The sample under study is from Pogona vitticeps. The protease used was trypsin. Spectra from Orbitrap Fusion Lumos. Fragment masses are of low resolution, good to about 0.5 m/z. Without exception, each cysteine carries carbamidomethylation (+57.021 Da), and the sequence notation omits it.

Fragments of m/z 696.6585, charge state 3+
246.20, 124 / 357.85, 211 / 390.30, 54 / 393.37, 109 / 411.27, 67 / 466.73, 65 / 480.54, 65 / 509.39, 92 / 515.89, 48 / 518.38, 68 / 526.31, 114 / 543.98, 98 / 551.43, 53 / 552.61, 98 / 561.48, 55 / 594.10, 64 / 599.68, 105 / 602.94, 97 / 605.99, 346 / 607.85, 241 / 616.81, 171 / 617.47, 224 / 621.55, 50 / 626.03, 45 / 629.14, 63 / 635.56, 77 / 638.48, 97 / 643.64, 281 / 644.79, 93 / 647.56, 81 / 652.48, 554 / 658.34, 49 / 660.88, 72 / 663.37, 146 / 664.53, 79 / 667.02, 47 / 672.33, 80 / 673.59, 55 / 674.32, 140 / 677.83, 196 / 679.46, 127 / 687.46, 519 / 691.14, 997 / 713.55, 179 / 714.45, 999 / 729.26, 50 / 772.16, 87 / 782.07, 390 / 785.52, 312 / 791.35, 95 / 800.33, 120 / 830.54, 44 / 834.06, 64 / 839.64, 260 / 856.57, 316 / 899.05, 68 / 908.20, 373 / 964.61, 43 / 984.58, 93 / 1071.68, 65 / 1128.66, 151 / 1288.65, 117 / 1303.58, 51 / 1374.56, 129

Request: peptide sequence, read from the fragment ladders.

Precursor m/z 696.6585, charge 3+, neutral mass 2086.954 Da.

y series from the C-terminal end, starting value H2O + H+ (19.018):
y? 390.30: +371.28 = a gap, not read here
y? 518.38: +128.08 = K/Q
y? 617.47: +99.09 = V
y? 714.45: +96.98 = P
y? 785.52: +71.07 = A
y? 856.57: +71.05 = A
y? 984.58: +128.01 = K/Q
y? 1071.68: +87.10 = S
y? 1128.66: +56.98 = G
y? 1288.65: +159.99 = C(+57.02)
Last y ion to MH+: 799.31 = a gap, not read here

Here is the b series, read from the N-terminus and starting from a proton (1.007):
b? 411.27: +410.26 = a gap, not read here
b? 526.31: +115.04 = D
b? 663.37: +137.06 = H
b? 800.33: +136.96 = H
b? 1303.58: +503.25 = a gap, not read here
b? 1374.56: +70.98 = A

The steps fix (410.26 Da)DHHCGS(K/Q)AAPV(K/Q)(371.28 Da), where a mass stands for residues that they leave open.

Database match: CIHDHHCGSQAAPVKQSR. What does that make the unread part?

410.26 = C[Carbamidomethyl]IH (calculated 410.174)
371.28 = QSR (calculated 371.192)
Whole peptide: calculated 2086.954 Da, measured 2086.954.

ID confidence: 0.99
Annotation: 246.20 a2; 357.85 y6++ or y10+++; 390.30 y3; 393.37 y7++; 411.27 b3; 509.39 b8++; 518.38 y4; 526.31 b4; 543.98 b9-H2O++; 552.61 b9++; 605.99 y16+++; 607.85 b10-H2O++; 616.81 b10++; 617.47 y5; 652.48 b11++; 663.37 b5; 664.53 b5 iso1; 713.55 y13++; 714.45 y6; 782.07 y14++; 785.52 y7; 800.33 b6; 830.54 y15-H2O++; 839.64 y15++; 856.57 y8; 899.05 y16-H2O++; 908.20 y16++; 964.61 y17++; 984.58 y9; 1071.68 y10; 1128.66 y11; 1288.65 y12; 1303.58 b11; 1374.56 b12